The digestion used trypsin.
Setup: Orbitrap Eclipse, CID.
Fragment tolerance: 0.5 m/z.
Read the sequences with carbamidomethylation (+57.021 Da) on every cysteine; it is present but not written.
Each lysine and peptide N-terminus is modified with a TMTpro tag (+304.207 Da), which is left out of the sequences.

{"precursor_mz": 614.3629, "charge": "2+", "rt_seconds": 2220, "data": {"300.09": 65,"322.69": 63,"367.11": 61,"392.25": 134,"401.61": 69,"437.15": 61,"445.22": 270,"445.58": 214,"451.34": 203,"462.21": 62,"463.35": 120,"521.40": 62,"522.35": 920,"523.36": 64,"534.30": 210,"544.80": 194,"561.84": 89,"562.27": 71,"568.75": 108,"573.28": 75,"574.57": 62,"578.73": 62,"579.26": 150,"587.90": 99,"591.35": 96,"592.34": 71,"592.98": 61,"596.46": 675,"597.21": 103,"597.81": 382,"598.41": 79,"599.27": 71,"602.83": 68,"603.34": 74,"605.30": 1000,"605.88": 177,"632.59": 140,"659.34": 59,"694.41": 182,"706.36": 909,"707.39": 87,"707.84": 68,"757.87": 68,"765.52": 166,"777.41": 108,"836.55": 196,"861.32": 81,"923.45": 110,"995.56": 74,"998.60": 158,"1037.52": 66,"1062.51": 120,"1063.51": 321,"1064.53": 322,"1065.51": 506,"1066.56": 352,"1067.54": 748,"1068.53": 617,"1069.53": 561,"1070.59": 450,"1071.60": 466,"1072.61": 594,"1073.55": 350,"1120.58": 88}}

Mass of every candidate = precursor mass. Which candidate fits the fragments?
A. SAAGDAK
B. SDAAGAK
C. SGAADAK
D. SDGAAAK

Option: A; peptide: SAAGDAK.

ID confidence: 99%
Peak identities:
* 392.25 = b1
* 445.22 = b2-H2O
* 451.34 = y1
* 463.35 = b2
* 522.35 = y2
* 523.36 = y2 isotope
* 534.30 = b3
* 573.28 = b4-H2O
* 591.35 = b4
* 605.30 = p-H2O 2+
* 694.41 = y4
* 706.36 = b5
* 707.39 = b5 isotope
* 765.52 = y5
* 777.41 = b6
* 836.55 = y6